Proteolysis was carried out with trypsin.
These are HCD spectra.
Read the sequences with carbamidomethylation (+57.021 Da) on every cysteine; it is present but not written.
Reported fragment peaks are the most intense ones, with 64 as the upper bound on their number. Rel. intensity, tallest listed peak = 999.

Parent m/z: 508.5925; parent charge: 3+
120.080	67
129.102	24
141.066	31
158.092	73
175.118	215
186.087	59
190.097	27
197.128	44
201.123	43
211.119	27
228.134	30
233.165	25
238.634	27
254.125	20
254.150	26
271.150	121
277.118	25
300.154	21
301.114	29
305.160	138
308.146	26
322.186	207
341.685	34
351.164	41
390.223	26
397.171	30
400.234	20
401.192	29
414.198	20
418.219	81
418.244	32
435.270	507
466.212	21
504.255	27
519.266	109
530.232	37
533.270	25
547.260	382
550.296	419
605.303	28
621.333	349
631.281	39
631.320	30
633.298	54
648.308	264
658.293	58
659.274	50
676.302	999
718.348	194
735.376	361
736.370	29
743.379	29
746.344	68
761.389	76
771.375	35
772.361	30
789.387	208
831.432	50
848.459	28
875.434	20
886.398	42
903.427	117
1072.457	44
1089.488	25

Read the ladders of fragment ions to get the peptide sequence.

The precursor sits at m/z 508.5925 with charge 3+, so the neutral mass is 1522.756 Da.

Starting from water plus a proton (19.018), the y series reads from the C-terminus:
y1 175.118: +156.100 = R
y2 322.186: +147.068 = F
y3 435.270: +113.084 = L/I
y4 550.296: +115.026 = D
y5 621.333: +71.037 = A
y6 735.376: +114.043 = N
y7 848.459: +113.083 = L/I
The gap from the last y ion to the whole peptide (MH+) is 675.30, which corresponds to a gap, left open

b ladder from the N-terminus, baseline proton = 1.007:
b2 271.150: +270.143 = tentatively N + R, order unknown
b3 418.219: +147.069 = F
b4 547.260: +129.041 = E
b5 676.302: +129.042 = E
b6 789.387: +113.085 = L/I
b7 903.427: +114.040 = N
b ion 1089.488: +186.061 = tentatively W, or A + D, or E + G, order unknown
From the final b ion to the whole peptide (MH+ minus water): 416.26 = a gap, left open

Putting the steps together: [270.143]FEELNADLFR. This is not a full sequence. L stands for leucine or isoleucine, which have the same mass.

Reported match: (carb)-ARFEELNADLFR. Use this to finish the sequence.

- (carb)-AR: calculated 270.144, observed 270.143
Calculated mass 1522.753 Da; observed 1522.756 Da.

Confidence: 99%
Assignments: 676.302 is b5 | 435.270 is y3 | 550.296 is y4 | 547.260 is b4 | 735.376 is y6 | 621.333 is y5 | 648.308 is a5 | 175.118 is y1 | 789.387 is b6 | 322.186 is y2 | 718.348 is y6-NH3 | 305.160 is y2-NH3 | 271.150 is b2 | 903.427 is b7 | 519.266 is a4 | 418.219 is b3 | 761.389 is a6 | 158.092 is y1-NH3 | 120.080 is imm F | 186.087 is internal NA | 658.293 is b5-H2O | 831.432 is y7-NH3 | 659.274 is b5-NH3 | 1072.457 is b9-NH3 | 886.398 is b7-NH3 | 530.232 is b4-NH3 | 771.375 is b6-H2O | 418.244 is y3-NH3 | 772.361 is b6-NH3 | 228.134 is internal LN | 401.192 is b3-NH3 | 301.114 is internal NAD | 848.459 is y7 | 390.223 is a3 | 1089.488 is b9 | 533.270 is y4-NH3 | 277.118 is internal FE | 300.154 is internal ADL | 254.125 is b2-NH3 | 875.434 is a7 | 414.198 is internal LNAD